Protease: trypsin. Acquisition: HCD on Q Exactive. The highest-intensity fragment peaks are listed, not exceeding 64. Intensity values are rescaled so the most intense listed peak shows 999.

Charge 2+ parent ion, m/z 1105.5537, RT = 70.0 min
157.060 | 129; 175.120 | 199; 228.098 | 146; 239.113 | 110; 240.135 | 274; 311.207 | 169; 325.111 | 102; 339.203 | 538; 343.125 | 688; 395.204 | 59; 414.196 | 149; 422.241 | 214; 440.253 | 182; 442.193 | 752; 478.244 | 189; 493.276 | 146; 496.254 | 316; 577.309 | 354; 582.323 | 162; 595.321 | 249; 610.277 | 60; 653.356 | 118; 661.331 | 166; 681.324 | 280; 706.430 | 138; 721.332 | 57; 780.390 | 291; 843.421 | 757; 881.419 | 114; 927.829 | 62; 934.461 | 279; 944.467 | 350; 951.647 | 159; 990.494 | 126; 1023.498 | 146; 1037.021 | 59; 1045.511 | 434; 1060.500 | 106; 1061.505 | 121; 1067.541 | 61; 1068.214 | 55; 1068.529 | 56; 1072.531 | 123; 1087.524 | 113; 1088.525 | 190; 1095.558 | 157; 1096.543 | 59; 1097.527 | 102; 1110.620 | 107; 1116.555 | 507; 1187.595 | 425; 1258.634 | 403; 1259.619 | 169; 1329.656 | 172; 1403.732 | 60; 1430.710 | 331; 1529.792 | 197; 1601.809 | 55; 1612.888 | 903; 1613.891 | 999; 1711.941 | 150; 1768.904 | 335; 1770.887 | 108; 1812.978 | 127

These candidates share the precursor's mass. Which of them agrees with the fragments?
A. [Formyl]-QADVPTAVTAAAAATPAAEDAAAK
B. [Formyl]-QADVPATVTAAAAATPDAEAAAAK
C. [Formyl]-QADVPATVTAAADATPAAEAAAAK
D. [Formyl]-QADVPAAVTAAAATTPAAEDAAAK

D, sequence [Formyl]-QADVPAAVTAAAATTPAAEDAAAK.

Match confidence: fairly confident
Peaks accounted for: 157.060 -> b1, 228.098 -> b2, 240.135 -> internal-PAA, 325.111 -> b3-18, 339.203 -> internal-VPAA, 343.125 -> b3, 414.196 -> a4, 440.253 -> internal-PAAVT, 442.193 -> b4, 610.277 -> b6, 681.324 -> b7, 780.390 -> b8, 843.421 -> y9, 881.419 -> b9, 934.461 -> b10-18, 944.467 -> y10, 1023.498 -> b11, 1045.511 -> y11, 1096.543 -> p-18(2+), 1116.555 -> y12, 1187.595 -> y13, 1258.634 -> y14, 1329.656 -> y15, 1430.710 -> y16, 1529.792 -> y17, 1768.904 -> y20